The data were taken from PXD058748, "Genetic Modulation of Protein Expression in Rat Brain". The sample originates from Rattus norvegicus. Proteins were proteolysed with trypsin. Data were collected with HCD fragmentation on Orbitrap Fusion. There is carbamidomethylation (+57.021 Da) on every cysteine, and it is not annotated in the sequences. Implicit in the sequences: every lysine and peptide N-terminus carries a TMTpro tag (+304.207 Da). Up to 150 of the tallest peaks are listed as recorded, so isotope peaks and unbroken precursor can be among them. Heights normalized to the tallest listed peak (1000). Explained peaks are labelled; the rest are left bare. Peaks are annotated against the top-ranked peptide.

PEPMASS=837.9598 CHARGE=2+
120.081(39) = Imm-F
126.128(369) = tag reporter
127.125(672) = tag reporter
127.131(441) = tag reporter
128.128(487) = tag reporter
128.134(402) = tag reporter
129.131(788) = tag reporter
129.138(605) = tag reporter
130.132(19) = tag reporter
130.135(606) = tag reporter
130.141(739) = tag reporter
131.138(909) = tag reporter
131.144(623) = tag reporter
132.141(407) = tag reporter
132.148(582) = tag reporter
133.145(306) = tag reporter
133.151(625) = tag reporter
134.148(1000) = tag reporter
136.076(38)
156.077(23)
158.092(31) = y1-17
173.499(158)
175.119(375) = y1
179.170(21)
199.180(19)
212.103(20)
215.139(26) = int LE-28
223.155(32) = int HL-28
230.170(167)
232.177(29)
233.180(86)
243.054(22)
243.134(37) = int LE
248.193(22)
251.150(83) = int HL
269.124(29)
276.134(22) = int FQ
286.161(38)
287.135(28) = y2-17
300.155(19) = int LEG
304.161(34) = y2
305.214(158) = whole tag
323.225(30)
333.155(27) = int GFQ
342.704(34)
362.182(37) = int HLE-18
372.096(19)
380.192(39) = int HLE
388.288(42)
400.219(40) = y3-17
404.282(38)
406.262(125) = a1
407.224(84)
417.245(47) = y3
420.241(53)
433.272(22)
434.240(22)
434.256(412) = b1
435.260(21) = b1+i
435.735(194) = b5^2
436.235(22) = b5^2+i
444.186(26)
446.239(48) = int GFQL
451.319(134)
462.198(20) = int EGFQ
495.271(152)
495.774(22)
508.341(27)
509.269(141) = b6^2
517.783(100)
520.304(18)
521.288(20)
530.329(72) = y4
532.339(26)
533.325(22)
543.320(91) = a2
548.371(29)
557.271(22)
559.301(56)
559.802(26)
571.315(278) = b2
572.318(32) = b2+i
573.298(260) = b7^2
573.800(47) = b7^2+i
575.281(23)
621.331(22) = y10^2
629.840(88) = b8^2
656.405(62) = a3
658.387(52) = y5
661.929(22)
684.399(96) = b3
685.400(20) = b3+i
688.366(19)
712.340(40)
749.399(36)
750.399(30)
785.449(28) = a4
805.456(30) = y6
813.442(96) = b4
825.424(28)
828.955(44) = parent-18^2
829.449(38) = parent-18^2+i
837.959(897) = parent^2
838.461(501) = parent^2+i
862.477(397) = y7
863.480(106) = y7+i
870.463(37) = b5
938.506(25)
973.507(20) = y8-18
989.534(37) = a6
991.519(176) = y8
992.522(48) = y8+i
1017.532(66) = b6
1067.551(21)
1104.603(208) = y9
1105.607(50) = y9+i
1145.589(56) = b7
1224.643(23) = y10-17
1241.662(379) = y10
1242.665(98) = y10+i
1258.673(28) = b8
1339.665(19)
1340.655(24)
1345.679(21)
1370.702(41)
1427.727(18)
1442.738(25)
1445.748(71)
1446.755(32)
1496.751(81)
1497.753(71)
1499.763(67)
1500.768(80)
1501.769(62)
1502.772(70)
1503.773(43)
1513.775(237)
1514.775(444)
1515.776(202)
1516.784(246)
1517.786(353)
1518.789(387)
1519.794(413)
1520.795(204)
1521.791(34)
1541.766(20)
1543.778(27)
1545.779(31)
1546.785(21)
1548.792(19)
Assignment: EHLEGFQLLER - very high
Mods: only the fixed ones | Precursor mass error: -0.7 ppm | Intensity explained: 75% | Bonds covered: 10 of 10 | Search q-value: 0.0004 | Organism: Rattus norvegicus | Observed mass: 1673.905 Da | Residues the ladder does not order: none